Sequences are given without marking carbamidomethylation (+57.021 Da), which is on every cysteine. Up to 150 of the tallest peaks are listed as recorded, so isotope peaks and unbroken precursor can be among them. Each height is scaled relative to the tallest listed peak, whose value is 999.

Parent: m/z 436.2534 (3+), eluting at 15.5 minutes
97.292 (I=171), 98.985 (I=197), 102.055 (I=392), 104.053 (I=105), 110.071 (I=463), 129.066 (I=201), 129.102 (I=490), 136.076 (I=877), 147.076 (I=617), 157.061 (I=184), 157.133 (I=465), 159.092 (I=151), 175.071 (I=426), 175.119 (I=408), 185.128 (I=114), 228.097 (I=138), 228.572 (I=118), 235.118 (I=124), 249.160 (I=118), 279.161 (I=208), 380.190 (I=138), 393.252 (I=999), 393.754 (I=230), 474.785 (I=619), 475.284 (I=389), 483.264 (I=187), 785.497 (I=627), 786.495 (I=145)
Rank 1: SSAIYPSLKGKR 0.90
PTMs: none; Molecular formula: C58H99N17O17; Precursor mass error: -1.6 ppm; Intensity explained: 67%; Bond coverage: 4 of 11; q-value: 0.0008; From protein: D-xylose 1-dehydrogenase (xylB, B8H1Z0); Organism: Caulobacter vibrioides; Observed mass: 1305.738 Da; Residues the ladder does not order: A3-I4, P6-K11
Fragment assignments: 136.08 is immonium Y; 147.08 is a2; 157.06 is b2-H2O; 157.13 is AI-CO internal; 175.07 is b2; 175.12 is y1; 185.13 is AI internal; 228.10 is b3-H2O; 393.25 is y7++; 393.75 is y7++ 13C; 474.79 is y8++; 475.28 is y8++ 13C; 785.50 is y7; 786.50 is y7 13C

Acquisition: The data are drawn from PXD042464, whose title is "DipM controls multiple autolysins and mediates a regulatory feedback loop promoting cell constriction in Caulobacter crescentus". Source organism: Caulobacter vibrioides. Experimental condition: strain: NA1000 derivative; material: cells; extract: anti-FLAG co-immunoprecipitation after formaldehyde crosslinking. Cleaved with trypsin. Data were collected with HCD fragmentation on Q Exactive Plus.